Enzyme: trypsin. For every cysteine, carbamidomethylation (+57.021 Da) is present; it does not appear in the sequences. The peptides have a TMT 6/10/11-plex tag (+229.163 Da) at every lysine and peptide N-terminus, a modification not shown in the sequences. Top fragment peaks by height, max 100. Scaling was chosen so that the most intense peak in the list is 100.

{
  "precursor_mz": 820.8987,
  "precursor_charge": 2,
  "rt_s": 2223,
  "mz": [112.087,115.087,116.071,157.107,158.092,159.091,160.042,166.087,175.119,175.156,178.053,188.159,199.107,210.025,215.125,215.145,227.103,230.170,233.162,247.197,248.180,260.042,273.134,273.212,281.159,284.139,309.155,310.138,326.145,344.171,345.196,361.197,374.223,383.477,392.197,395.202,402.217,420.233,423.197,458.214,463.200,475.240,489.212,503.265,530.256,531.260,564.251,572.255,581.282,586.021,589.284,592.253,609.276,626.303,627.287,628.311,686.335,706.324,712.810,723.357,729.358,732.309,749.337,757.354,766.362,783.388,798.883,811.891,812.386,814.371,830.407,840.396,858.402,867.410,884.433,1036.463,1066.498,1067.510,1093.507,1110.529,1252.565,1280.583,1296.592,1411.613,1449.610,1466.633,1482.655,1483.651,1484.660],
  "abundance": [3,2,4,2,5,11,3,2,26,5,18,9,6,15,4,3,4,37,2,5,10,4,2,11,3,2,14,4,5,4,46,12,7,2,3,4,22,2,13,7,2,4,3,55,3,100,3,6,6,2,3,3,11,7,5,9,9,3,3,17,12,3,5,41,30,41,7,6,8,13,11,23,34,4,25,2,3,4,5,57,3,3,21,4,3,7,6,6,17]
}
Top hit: DGEPETPPNNWR 0.99
Modified residues: only the fixed ones; Chemical formula: C68[13C]4H106N19[15N]O24; Calculated monoisotopic mass: 1639.7793 Da; Mass error: +2.1 ppm; Backbone bonds with an ion: 11 of 11; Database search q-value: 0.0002; Neutral mass: 1639.783 Da; Stretches of unproven order: none
Interpreted peaks: y1+ = 175.119 | y2+ = 361.197 | y3+ = 475.240 | y4+ = 589.284 | y5+ = 686.335 | y6+ = 783.388 | y6++ = 392.197 | y7+ = 884.433 | y9+ = 1110.529 | y11+ = 1296.592 | b1+ = 345.196 | b2+ = 402.217 | b3+ = 531.260 | b4+ = 628.311 | b5+ = 757.354 | b6+ = 858.402 | b10+ = 1280.583 | y1-H2O+ = 157.107 | y1-NH3+ = 158.092 | y2-NH3+ = 344.171 | y3-NH3+ = 458.214 | y4-NH3+ = 572.255 | y6-NH3+ = 766.362 | y7-NH3+ = 867.410 | y9-NH3+ = 1093.507 | b6-H2O+ = 840.396 | a2+ = 374.223 | a3+ = 503.265 | a5+ = 729.358 | a6+ = 830.407 | precursor-H2O++ = 811.891 | precursor-NH3++ = 812.386 | int(TP) = 199.107 | int(EP) = 227.103 | int(PPN) = 309.155 | int(PNN) = 326.145 | int(PPNN) = 423.197 | int(PPNNW) = 609.276 | Imm-R-NH3 = 112.087 | Imm-W = 159.091 | tag ion = 230.170